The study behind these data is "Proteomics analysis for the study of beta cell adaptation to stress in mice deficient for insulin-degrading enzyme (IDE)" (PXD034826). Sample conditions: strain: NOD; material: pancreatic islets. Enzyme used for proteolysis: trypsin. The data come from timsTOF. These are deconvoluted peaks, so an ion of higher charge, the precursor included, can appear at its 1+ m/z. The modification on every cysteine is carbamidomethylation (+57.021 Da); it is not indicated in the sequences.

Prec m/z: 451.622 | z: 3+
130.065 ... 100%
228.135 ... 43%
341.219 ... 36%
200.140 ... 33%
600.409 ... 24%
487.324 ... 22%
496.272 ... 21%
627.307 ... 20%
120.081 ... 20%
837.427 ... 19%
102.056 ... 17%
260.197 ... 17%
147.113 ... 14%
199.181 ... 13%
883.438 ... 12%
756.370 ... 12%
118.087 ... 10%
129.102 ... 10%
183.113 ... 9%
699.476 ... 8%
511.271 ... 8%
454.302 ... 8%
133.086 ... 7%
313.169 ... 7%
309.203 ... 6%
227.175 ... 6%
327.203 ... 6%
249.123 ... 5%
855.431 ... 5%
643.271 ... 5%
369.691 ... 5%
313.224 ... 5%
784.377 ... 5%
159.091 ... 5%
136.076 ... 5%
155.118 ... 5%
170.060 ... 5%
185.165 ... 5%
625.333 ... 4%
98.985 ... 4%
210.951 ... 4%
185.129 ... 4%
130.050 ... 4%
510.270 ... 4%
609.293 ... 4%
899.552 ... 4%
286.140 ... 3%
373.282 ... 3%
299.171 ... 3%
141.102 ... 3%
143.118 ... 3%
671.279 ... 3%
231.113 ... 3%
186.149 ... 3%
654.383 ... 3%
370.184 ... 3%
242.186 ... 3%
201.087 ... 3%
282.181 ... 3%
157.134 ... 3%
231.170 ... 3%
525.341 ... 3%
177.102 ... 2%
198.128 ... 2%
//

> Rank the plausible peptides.
1) NLLLAEVINIIK (very high, 99%)

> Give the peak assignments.
102.056,E immonium
129.102,y1-H2O
147.113,y1
200.140,a2
228.135,b2
242.186,y2-H2O
260.197,y2
313.224,a3
327.203,int. VIN
341.219,b3
373.282,y3
454.302,b4
487.324,y4
525.341,b5
600.409,y5
654.383,b6
699.476,y6
899.552,y8

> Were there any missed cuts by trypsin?
None were missed.

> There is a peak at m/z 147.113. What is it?
That's y1 at m/z 147.113, in other words the last residue (K), charge 1+.

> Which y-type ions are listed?
y1, y2, y3, y4, y5, y6 and y8.